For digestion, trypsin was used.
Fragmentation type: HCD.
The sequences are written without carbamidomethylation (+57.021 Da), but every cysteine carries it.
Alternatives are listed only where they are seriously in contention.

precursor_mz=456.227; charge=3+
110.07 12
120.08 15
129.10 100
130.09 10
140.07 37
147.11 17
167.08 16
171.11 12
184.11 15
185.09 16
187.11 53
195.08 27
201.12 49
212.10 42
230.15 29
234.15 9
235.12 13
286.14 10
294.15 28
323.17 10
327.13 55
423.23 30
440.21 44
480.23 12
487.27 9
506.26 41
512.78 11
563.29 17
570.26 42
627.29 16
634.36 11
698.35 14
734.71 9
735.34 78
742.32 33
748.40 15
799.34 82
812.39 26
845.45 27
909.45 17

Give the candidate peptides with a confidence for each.
QTDIPNKFEM[+15.9949]K (very strong, 99%)

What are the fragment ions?
* 120.08 = imm(F)
* 129.10 = y1-H2O
* 130.09 = y1-NH3
* 147.11 = y1
* 212.10 = y3++
* 230.15 = y2-CH4SO
* 294.15 = y2
* 327.13 = b3-H2O
* 440.21 = b4-H2O
* 487.27 = int. PNKF
* 506.26 = y4-CH4SO
* 570.26 = y4
* 634.36 = y5-CH4SO
* 698.35 = y5
* 748.40 = y6-CH4SO
* 812.39 = y6
* 845.45 = y7-CH4SO
* 909.45 = y7

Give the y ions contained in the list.
y1, y2, y3, y4, y5, y6 and y7.

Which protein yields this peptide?
E3 ubiquitin-protein ligase NEDD4 (Nedd4, P46935), residues 523 to 533.